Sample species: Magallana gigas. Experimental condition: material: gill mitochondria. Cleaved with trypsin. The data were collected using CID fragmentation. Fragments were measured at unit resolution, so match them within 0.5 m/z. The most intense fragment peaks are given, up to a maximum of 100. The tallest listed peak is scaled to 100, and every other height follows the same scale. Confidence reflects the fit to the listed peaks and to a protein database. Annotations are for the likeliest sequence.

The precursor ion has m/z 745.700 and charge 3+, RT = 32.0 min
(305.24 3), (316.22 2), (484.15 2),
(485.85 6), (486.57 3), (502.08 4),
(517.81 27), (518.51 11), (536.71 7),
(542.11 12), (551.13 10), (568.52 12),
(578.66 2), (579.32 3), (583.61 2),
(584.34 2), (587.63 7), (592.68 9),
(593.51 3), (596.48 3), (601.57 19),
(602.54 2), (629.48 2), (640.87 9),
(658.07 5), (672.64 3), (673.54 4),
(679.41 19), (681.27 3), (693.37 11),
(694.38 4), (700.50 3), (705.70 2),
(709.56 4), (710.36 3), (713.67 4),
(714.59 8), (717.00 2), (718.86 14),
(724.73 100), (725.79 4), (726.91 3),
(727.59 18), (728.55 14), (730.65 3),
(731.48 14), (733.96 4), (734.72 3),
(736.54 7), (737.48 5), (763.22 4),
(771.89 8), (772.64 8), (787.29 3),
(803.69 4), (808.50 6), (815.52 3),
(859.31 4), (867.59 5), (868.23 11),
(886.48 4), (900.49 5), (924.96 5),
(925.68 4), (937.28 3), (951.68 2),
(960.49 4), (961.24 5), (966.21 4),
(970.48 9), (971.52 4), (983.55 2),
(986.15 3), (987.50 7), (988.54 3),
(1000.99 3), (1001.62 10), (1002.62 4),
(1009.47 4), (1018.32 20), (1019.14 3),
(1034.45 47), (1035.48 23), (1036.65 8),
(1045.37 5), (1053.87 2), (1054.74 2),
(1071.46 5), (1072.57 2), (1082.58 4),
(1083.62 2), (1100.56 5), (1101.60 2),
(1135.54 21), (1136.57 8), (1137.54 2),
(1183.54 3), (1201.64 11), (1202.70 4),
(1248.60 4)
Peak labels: 305.24 (y3) | 693.37 (y6) | 808.50 (y7) | 1034.45 (y9) | 517.81 (y9^2) | 1135.54 (y10) | 568.52 (y10^2) | 1248.60 (y11) | 867.59 (y15^2) | 924.96 (y16^2) | 960.49 (y17^2) | 1018.32 (y18^2) | 316.22 (b3) | 502.08 (b5) | 859.31 (b8) | 987.50 (b9) | 1100.56 (b10) | 551.13 (b10^2) | 1201.64 (b11) | 601.57 (b11^2) | 970.48 (b9-17) | 592.68 (b11-18^2 or b11-17^2) | 640.87 (y17^3 or b12-18^2) | 694.38 (y6 iso1) | 971.52 (b9-17 iso1) | 988.54 (b9 iso1) | 1035.48 (y9 iso1) | 1101.60 (b10 iso1) | 1136.57 (y10 iso1) | 1202.70 (b11 iso1)
Shortlist:
* SLDADKDNKITPEDM[Oxidation]QISAK (prob. 99%)
Mods: oxidation on M15